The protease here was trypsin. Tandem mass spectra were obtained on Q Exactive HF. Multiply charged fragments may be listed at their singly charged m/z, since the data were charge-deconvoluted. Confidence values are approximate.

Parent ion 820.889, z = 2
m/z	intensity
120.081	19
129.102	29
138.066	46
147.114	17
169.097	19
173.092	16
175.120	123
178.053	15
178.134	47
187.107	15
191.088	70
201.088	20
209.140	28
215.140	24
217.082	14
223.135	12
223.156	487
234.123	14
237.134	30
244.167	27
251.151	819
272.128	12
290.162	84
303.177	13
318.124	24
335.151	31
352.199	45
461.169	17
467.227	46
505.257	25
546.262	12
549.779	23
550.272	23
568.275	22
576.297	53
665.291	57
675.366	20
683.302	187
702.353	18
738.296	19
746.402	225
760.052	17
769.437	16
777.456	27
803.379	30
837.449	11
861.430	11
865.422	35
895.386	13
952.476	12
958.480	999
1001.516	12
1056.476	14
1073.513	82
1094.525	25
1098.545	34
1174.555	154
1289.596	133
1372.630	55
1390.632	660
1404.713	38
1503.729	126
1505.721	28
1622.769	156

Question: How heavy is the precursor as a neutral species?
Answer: Neutral mass: 1639.763 Da; formula: (m/z − 1.00728) × 2.

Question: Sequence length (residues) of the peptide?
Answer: Residue count: 15.

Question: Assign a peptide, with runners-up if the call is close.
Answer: HLTDTDPDAVAAVC[Carbamidomethyl]R
Confidence in the match: secure, 99%

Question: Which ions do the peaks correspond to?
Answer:
175.120 → y1
215.140 → int LT
217.082 → int TD
223.156 → a2
251.151 → b2
318.124 → y2-NH3
335.151 → y2
352.199 → b3
467.227 → b4
505.257 → y4
568.275 → b5
576.297 → y5
665.291 → b6-H2O
675.366 → y6
683.302 → b6
746.402 → y7
861.430 → y8
895.386 → b8
958.480 → y9
1056.476 → y10-NH3
1073.513 → y10
1174.555 → y11
1289.596 → y12
1372.630 → y13-H2O
1390.632 → y13
1503.729 → y14

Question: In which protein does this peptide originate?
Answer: L-noviosyl transferase (novM2, A0ABY3YWG7), residues 355 to 369.